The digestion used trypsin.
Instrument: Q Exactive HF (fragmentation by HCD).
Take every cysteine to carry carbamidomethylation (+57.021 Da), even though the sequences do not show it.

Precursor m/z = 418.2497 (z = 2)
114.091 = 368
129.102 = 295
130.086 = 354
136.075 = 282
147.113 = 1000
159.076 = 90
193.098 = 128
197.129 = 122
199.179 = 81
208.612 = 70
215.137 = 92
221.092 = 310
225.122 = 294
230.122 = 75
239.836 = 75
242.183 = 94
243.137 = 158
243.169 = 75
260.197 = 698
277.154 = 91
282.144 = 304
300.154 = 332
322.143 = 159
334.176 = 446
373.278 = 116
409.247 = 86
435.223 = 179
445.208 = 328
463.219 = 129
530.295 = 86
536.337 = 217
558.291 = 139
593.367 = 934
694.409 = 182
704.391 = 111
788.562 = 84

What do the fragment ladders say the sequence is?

Since the precursor at m/z 418.2497 has charge 2+, its neutral mass is 834.485 Da.

Reading the y ions from the C-terminus, with water plus a proton (19.018) as the start:
y1 147.113: +128.095 = K
y2 260.197: +113.084 = L/I
y3 373.278: +113.081 = L/I
y4 536.337: +163.059 = Y
y5 593.367: +57.030 = G
y6 694.409: +101.042 = T
From the final y ion to the whole peptide (MH+): 141.08 = L/I with the terminal +27.99

b series, read from the N-terminus, beginning at a proton (1.007):
b2 243.137: +242.130 = a gap that may be E + L/I, or K + N (this step gives no order)
b3 300.154: +57.017 = G
b4 463.219: +163.065 = Y
Last b ion to MH+ minus water: 354.26 = a gap, left open

[Formyl]-ITGYIIK, calculated mass 834.485 Da, is the peptide that was matched. Caveat: nothing in these steps tells L from I.

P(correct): 0.90
Identified fragments: 147.113 y1; 260.197 y2; 373.278 y3; 536.337 y4; 593.367 y5; 694.409 y6; 243.137 b2; 300.154 b3; 463.219 b4; 129.102 y1-H2O; 130.086 y1-NH3; 243.169 y2-NH3; 225.122 b2-H2O; 282.144 b3-H2O; 445.208 b4-H2O; 558.291 b5-H2O; 114.091 a1; 215.137 a2; 435.223 a4; 409.247 p-H2O++; 159.076 int(TG); 193.098 int(GY-CO); 221.092 int(GY); 277.154 int(YI); 334.176 int(GYI); 136.075 immonium Y